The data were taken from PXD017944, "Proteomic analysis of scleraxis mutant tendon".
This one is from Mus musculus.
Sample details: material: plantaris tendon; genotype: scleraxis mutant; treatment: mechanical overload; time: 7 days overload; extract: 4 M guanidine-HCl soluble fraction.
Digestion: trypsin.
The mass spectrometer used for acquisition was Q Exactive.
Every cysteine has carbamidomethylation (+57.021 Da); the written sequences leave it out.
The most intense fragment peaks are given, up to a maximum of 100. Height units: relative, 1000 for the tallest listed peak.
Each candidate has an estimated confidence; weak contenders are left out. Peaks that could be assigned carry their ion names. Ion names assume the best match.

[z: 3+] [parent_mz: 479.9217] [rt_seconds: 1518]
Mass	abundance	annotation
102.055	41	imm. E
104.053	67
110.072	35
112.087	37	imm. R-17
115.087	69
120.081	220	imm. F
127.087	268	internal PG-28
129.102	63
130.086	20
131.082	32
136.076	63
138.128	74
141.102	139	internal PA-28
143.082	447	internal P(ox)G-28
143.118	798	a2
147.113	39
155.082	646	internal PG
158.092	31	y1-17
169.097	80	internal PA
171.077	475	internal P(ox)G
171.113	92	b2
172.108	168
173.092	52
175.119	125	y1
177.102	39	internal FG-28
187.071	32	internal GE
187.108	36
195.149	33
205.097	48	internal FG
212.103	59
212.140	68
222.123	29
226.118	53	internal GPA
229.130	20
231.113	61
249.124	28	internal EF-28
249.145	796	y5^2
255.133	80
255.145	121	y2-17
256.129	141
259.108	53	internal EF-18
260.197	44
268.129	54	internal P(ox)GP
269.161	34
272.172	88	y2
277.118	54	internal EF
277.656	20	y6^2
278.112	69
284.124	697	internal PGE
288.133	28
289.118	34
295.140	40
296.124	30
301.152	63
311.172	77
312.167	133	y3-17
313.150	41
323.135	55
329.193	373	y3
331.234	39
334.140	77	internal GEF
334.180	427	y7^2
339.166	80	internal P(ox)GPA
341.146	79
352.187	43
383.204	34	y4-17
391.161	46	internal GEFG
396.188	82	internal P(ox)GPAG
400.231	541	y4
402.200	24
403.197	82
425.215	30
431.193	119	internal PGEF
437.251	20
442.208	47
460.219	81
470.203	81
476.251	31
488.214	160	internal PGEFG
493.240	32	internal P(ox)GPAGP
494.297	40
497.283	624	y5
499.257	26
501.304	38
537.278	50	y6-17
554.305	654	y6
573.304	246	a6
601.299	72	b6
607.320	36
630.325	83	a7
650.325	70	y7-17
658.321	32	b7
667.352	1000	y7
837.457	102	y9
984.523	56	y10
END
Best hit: GLPGEFGLP(ox)GPAGPR
Confidence: 0.90
Modified residues: oxidation on P9; Calculated mass: 1436.7412 Da; Bond coverage: 11 of 14; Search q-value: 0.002; Source protein: Collagen alpha-2(I) chain (Col1a2, Q01149); Taxon: Mus musculus; Neutral mass: 1436.743 Da; Order not fixed by the main ion series: G1-L2, P3-E5